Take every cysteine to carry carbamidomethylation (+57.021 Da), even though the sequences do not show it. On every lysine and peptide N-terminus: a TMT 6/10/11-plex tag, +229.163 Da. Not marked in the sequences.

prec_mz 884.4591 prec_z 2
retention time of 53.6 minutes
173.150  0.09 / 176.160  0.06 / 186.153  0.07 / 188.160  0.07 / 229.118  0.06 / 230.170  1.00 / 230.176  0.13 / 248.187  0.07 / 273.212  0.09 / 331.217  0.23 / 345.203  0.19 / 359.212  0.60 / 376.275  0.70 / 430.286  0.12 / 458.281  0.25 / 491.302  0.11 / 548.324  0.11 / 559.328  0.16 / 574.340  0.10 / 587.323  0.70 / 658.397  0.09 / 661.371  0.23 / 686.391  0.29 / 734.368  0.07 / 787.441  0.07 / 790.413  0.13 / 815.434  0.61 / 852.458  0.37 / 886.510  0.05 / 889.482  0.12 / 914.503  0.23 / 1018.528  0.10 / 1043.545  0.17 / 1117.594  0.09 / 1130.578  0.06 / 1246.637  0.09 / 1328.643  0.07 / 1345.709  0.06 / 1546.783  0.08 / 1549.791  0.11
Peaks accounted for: 376.275 -> y1 +K, 491.302 -> y2 +D, 359.212 -> b1 +E, 458.281 -> b2 +V, 587.323 -> b3 +E, 686.391 -> b4 +V, 815.434 -> b5 +E, 914.503 -> b6 +V, 1043.545 -> b7 +E, 1130.578 -> b8 +S, 574.340 -> y3-CH4SO, 661.371 -> y4-CH4SO, 790.413 -> y5-CH4SO, 889.482 -> y6-CH4SO, 1018.528 -> y7-CH4SO, 1117.594 -> y8-CH4SO, 1246.637 -> y9-CH4SO, 1345.709 -> y10-CH4SO, 1328.643 -> b10-CH4SO, 331.217 -> a1, 430.286 -> a2, 559.328 -> a3, 658.397 -> a4, 787.441 -> a5, 886.510 -> a6, 852.458 -> parent-CH4SO²⁺, 229.118 -> int VE, 230.170 -> intact tag
Possible identities:
#1 EVEVEVESM[Oxidation]DK: almost certain, 99%
PTMs: oxidation on M9
Chemical formula: C69[13C]8H128N14[15N]2O28S
Theoretical neutral mass: 1766.9014 Da
Mass error: +1.3 ppm
Intensity explained: 86%
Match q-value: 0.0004
Protein match: Staphylococcal nuclease domain-containing protein 1 (SND1, Q7KZF4)
Location: 593-603
Taxon: Homo sapiens
Observed mass: 1766.904 Da
Order not shown by the fragments: none

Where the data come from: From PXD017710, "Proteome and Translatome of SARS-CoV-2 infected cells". organism=Homo sapiens. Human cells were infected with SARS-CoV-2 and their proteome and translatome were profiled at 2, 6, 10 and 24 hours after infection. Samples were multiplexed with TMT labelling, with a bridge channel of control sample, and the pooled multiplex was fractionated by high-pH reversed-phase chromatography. The enzyme used for digestion was trypsin. Measured on Q Exactive HF (HCD).